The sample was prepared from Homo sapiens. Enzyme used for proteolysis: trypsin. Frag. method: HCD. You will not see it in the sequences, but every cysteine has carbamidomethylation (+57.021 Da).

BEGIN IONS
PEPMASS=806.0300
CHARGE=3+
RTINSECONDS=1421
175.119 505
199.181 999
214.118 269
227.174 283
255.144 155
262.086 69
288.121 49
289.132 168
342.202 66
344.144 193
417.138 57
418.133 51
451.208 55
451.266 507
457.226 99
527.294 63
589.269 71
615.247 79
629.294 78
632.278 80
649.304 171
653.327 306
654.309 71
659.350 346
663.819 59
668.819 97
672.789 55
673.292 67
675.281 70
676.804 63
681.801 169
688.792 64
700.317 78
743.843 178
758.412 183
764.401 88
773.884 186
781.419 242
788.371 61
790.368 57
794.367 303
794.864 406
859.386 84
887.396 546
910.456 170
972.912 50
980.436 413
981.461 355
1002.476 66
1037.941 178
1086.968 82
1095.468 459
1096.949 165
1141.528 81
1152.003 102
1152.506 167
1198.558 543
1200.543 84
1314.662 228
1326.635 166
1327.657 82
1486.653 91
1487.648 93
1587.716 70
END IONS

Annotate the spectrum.
mz,ion
175.119,y1 +R
451.266,y3 +YI
653.327,y5 +SD
781.419,y6 +K
910.456,y7 +E
1141.528,y9 +CA
1198.558,y10 +G
1326.635,y11 +K
663.819,y11²⁺
1486.653,y12 +C
743.843,y12²⁺
1587.716,y13 +T
794.367,y13²⁺
887.396,y15²⁺ +GE
980.436,y16²⁺ +W
1037.941,y17²⁺ +D
1095.468,y18²⁺ +D
1152.003,y19²⁺ +L
227.174,b2 +IL
342.202,b3 +D
457.226,b4 +D
700.317,b6 +WG
764.401,y6-NH3
1086.968,y18-NH3²⁺
1200.543,b10-H2O
629.294,b11-H2O²⁺
199.181,a2
262.086,int. TC
288.121,int. GET
289.132,int. CK
344.144,int. LDD
417.138,int. DDW
794.864,y13²⁺ iso1
1152.506,y19²⁺ iso1
1487.648,y12 iso1

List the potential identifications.
#1 ILDDWGETCKGCAEKSDYIR 90%

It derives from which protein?
Mesencephalic astrocyte-derived neurotrophic factor (MANF, P55145), residues 143 to 162.

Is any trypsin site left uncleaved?
Yes; the enzyme missed 2, after K10 and K15.

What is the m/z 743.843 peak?
It is y12²⁺ at m/z 743.843: the last 12 residues (CKGCAEKSDYIR), charge 2+.

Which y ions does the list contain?
y1, y3, y5, y6, y7, y9, y10, y11, y12, y13, y15, y16, y17, y18 and y19.